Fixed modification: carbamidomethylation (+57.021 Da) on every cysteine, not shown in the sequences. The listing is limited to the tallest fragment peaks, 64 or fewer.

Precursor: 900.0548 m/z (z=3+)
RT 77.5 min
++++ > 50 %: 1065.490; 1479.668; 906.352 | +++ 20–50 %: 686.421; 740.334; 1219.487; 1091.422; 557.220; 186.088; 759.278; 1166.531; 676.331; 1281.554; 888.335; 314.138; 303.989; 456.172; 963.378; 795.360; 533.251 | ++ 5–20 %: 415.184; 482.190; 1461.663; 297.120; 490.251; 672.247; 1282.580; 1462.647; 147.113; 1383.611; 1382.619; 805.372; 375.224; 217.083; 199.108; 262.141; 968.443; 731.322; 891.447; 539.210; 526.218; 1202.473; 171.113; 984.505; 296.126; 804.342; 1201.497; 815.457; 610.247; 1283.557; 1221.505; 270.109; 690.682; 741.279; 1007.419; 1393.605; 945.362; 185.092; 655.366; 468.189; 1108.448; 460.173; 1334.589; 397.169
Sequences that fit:
#1 DPGGETDSFGQQPTDTPYEWDLDK (fair)
#2 PDGGETDSFGQQPTDTPYEWDLDK (speculative)
Measured neutral mass: 2697.143 Da
Labelled peaks (first sequence): y1+ at 147.113, PT-CO internal at 171.113, a2+ at 185.092, GQ internal at 186.088, PT internal at 199.108, TD internal at 217.083, y2+ at 262.141, b3+ at 270.109, y3+ at 375.224, PTDT internal at 415.184, b5+ at 456.172, y4+ at 490.251, y8++ at 533.251, b6-H2O+ at 539.210, b6+ at 557.220, b7+ at 672.247, y5+ at 676.331, y12-H2O++ at 731.322, y12++ at 740.334, b8-H2O+ at 741.279, b8+ at 759.278, y13-H2O++ at 795.360, y6+ at 805.372, b9-H2O+ at 888.335, b9+ at 906.352, b10-H2O+ at 945.362, b10+ at 963.378, y7+ at 968.443, y8+ at 1065.490, b11+ at 1091.422, y9+ at 1166.531, b12-NH3+ at 1202.473, b12+ at 1219.487, y10+ at 1281.554, y23-NH3++ at 1283.557, y11+ at 1382.619, y11+ isotope at 1383.611, y12-H2O+ at 1461.663, y12-NH3+ at 1462.647, y12+ at 1479.668

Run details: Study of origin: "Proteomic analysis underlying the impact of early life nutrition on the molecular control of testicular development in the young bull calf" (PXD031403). Organism(s): Bos taurus. Sample details: material: testes parenchyma. The digest was prepared with trypsin. Recorded with HCD fragmentation (instrument: Q Exactive).